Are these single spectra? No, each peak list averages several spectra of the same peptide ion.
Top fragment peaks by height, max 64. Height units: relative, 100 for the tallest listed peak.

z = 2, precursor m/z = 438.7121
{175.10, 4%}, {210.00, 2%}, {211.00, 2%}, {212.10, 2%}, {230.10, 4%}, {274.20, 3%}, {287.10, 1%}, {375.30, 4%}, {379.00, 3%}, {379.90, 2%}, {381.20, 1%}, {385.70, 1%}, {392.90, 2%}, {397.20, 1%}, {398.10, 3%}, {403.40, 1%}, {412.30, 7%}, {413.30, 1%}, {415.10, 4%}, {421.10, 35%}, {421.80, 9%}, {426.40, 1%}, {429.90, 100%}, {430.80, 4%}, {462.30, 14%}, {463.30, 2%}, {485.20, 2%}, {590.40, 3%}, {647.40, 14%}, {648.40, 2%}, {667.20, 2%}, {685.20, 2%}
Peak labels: 429.90 precursor-H2O(2+) | 462.30 y4 | 647.40 y6 | 230.10 b2 | 375.30 y3 | 175.10 y1 | 415.10 b4 | 398.10 b4-NH3 | 590.40 y5 | 274.20 y2 | 648.40 y6 isotope | 212.10 b2-H2O | 463.30 y4 isotope | 397.20 b4-H2O
Peptide call: DNGQSTVR - confident, 99%
Modifications: none
Formula: C33H57N13O15
Monoisotopic mass: 875.4097 Da

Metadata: Sample source (organism): Gallus gallus. Spectra were acquired by CID fragmentation. Low-resolution MS/MS; allow 0.5 m/z on fragment masses.